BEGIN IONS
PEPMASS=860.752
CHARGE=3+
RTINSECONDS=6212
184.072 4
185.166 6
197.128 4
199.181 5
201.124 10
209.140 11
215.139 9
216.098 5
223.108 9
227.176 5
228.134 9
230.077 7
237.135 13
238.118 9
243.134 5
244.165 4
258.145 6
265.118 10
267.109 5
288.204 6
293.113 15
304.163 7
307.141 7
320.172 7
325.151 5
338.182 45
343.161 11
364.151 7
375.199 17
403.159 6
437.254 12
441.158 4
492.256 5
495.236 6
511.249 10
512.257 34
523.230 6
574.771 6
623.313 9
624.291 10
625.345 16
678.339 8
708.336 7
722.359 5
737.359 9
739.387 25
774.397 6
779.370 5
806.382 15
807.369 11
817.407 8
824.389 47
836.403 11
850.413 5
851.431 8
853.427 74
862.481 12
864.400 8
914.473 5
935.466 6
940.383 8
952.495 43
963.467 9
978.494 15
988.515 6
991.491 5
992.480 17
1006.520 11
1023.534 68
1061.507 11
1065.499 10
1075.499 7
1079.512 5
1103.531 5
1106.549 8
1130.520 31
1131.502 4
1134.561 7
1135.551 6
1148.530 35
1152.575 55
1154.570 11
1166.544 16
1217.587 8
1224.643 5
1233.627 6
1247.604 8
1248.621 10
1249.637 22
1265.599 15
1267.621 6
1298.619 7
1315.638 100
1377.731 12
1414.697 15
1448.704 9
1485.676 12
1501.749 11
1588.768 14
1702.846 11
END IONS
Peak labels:
y2 +ER 304.163
y3 +A 375.199
y4 +H 512.257
y5 +L 625.345
y6 +N 739.387
y7 +N 853.427
y8 +V 952.495
y9 +A 1023.534
y10 +E 1152.575
y11 +Y 1315.638
y12 +V 1414.697
y13 +S 1501.749
y14 +S 1588.768
b2 +TV 201.124
b3 +H 338.182
b4 +V 437.254
b6 +GE 623.313
b7 +N 737.359
b8 +S 824.389
b10 +PA 992.480
b11 +S 1079.512
b12 +S 1166.544
b15++ +VYE 779.370
b21++ 1103.531
y4-NH3 495.236
y6-NH3 722.359
y7-NH3 836.403
y8-NH3 935.466
y10-H2O 1134.561
y10-NH3 1135.551
y11-NH3 1298.619
b3-H2O 320.172
b8-H2O 806.382
b8-NH3 807.369
b11-H2O 1061.507
b12-H2O 1148.530
b12-H2O++ 574.771
b13-H2O 1247.604
int VH-CO 209.140
int NL 228.134
int VH 237.135
int YE-CO 265.118
int YE 293.113
int SPAS 343.161
int YEA 364.151
Possible sequences:
  TVHVGENSPASSVYEAVNNLHAER - secure
Modified residues: none | Intensity explained: 66% | Bonds covered: 19 of 23 | Species: Schistosoma mansoni

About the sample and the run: Species sampled: Schistosoma mansoni. Peptides were generated by digestion with trypsin.